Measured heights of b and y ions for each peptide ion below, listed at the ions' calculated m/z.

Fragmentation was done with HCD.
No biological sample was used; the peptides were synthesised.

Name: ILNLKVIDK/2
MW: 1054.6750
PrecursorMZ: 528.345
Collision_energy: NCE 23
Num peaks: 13
147.113 39 y1
227.175 41 b2
262.140 16 y2
341.218 21 b3
415.261 57 y7++
471.803 59 y8++
474.292 11 y4
602.387 18 y5
681.466 10 b6
715.471 18 y6
794.550 13 b7
829.514 100 y7
909.577 24 b8

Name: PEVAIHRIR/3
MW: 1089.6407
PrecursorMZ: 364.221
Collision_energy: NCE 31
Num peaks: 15
175.119 31 y1
222.656 2 y3++
227.103 12 b2
288.203 9 y2
291.185 6 y4++
326.171 2 b3
347.727 5 y5++
383.246 24 y6++
402.230 1 b7++
432.780 75 y7++
444.304 1 y3
497.301 100 y8++
581.363 6 y4
694.447 2 y5
765.484 3 y6

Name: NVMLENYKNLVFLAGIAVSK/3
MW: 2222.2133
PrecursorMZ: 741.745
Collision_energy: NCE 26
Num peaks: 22
147.113 4 y1
214.119 21 b2
234.145 5 y2
345.159 12 b3
404.250 5 y4
458.243 5 b4
553.769 15 b9++
574.356 43 y6
610.311 28 b10++
645.393 54 y7
659.845 17 b11++
733.379 16 b12++
758.477 23 y8
818.975 4 y15++
883.496 16 y16++
905.545 79 y9
910.492 6 b16++
940.038 18 y17++
1005.558 100 y18++
1106.530 16 b9
1219.614 19 b10
1318.682 16 b11

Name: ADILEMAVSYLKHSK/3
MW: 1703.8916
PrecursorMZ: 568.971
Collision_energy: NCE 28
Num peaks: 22
187.071 12 b2
234.145 4 y2
300.155 22 b3
371.204 6 y3
413.239 3 b4
431.743 2 y7++
481.277 4 y8++
499.299 3 y4
516.795 8 y9++
542.282 1 b5
582.316 27 y10++
612.383 3 y5
646.837 76 y11++
703.379 100 y12++
759.921 34 y13++
775.446 4 y6
817.435 15 y14++
862.478 13 y7
961.547 5 y8
1032.584 5 y9
1163.624 3 y10
1292.667 1 y11

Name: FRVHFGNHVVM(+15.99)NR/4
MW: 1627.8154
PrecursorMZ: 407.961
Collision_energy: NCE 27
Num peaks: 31
175.119 15 y1
268.136 5 y4++
270.656 14 b4++
289.162 8 y2
304.177 7 b2
317.671 4 y5++
332.503 21 b8+++
344.190 7 b5++
363.847 3 y9+++
365.526 12 b9+++
372.701 3 b6++
386.200 7 y6++
398.549 3 b10+++
403.245 3 b3
409.533 1 y10+++
429.722 25 b7++
436.197 34 y3
442.556 2 y11+++
443.222 3 y7++
471.732 14 y8++
494.590 2 y12+++
498.252 100 b8++
535.266 69 y4
540.304 30 b4
545.267 22 y9++
547.786 8 b9++
634.334 10 y5
670.838 1 b11++
687.373 3 b5
744.394 4 b6
858.437 24 b7

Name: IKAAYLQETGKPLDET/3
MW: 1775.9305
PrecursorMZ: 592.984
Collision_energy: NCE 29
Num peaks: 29
120.066 100 y1
242.186 36 b2
249.108 7 y2
313.223 9 b3
330.708 11 b6++
364.135 4 y3
384.261 14 b4
394.737 17 b7++
459.258 7 b8++
538.293 5 b10++
547.324 68 b5
559.272 4 y10++
574.272 78 y5
650.867 4 b12++
660.408 64 b6
702.367 9 y6
707.409 7 b13++
759.388 74 y7
764.922 33 b14++
788.466 31 b7
829.443 20 b15++
832.430 9 y15++
860.436 63 y8
917.509 20 b8
989.479 45 y9
1018.557 6 b9
1075.578 5 b10
1117.537 6 y10
1203.673 4 b11

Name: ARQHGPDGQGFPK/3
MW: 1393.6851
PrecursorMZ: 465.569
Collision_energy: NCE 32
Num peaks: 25
147.113 11 y1
228.146 4 b2
244.166 64 y2
247.135 18 b4++
275.646 22 b5++
324.172 3 b6++
356.204 7 b3
381.686 23 b7++
391.234 3 y3
410.196 6 b8++
423.211 15 y8++
448.255 8 y4
451.722 6 y9++
474.226 25 b9++
493.263 41 b4
502.736 100 b10++
550.284 27 b5
576.271 16 b11++
633.336 18 y6
748.362 18 y7
762.364 6 b7
819.386 3 b8
845.415 11 y8
902.437 7 y9
1004.466 12 b10